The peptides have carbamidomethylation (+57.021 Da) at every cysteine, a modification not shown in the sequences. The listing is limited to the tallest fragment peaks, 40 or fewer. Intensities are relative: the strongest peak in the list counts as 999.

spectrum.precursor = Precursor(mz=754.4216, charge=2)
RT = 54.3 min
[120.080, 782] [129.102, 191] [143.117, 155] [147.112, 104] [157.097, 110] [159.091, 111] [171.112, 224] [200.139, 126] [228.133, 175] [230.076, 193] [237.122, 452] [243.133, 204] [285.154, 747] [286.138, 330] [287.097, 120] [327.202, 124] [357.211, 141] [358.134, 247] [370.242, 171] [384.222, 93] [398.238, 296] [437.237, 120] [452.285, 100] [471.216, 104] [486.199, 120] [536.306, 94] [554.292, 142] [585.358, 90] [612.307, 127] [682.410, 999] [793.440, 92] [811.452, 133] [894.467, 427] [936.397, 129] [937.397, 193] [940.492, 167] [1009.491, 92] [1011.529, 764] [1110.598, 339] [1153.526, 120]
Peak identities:
147.112 → y1+ +K
585.358 → y5+
682.410 → y6+ +P
811.452 → y7+ +E
940.492 → y8+ +E
1011.529 → y9+ +A
1110.598 → y10+ +V
171.112 → b2+ +GI
285.154 → b3+ +N
398.238 → b4+ +L
129.102 → y1-H2O+
357.211 → y3-H2O+
793.440 → y7-H2O+
143.117 → a2+
370.242 → a4+
200.139 → int(IN-CO)
228.133 → int(IN)
243.133 → int(IE)
327.202 → int(NLV)
437.237 → int(EPPI)
536.306 → int(PPIEV)
Candidate sequences:
1) GINLVAEEPPIEVK - 0.99
Modifications: none
Protein: NADH dehydrogenase [ubiquinone] iron-sulfur protein 6, mitochondrial (LOC116296604, A0A6P8I700)
Residues the ladder does not order: G1-I2, P10-V13

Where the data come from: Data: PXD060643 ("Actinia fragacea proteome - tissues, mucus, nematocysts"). The sample analysed here came from Actinia fragacea. Conditions of this sample: extract: SDT buffer protein extract, trypsin digest. Enzyme: trypsin. Instrument | Q Exactive HF.